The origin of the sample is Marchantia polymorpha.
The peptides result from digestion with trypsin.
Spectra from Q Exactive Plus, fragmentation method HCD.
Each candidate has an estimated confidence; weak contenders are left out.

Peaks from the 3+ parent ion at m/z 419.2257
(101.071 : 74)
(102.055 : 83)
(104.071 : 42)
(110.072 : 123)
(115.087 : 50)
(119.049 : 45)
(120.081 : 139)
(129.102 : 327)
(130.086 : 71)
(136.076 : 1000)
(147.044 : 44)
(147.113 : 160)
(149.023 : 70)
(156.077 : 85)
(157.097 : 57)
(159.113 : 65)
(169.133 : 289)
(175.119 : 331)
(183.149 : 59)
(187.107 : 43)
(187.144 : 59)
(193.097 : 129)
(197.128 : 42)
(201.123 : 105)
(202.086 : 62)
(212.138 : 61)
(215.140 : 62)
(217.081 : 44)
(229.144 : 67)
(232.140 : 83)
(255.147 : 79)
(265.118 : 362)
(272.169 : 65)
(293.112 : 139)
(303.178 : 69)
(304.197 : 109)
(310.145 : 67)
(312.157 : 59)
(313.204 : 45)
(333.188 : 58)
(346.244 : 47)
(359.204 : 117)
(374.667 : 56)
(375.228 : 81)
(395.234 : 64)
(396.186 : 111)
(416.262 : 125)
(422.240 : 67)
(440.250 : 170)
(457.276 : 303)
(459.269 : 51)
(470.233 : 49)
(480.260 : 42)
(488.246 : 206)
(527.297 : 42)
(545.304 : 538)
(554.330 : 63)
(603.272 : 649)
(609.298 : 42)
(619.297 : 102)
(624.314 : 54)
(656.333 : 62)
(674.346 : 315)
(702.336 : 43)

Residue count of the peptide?
11 residues.

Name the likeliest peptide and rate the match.
KTVQPVDESPR 0.99

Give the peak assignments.
y1 at 175.119, y2 at 272.169, y3 at 359.204, y4 at 488.246, y5 at 603.272, y6 at 702.336, b4 at 457.276, b4^2+ at 229.144, b5 at 554.330, y2-NH3 at 255.147, y4-H2O at 470.233, b2-H2O at 212.138, b4-NH3 at 440.250, internal PVD at 312.157, imm(Q) at 101.071, imm(E) at 102.055

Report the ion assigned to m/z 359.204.
m/z 359.204, ion y3, the last 3 residues (SPR), charge 1+.

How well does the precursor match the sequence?
Error -1.2 ppm vs. calculated m/z 419.2262.

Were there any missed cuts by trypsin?
The peptide has 1, after K1.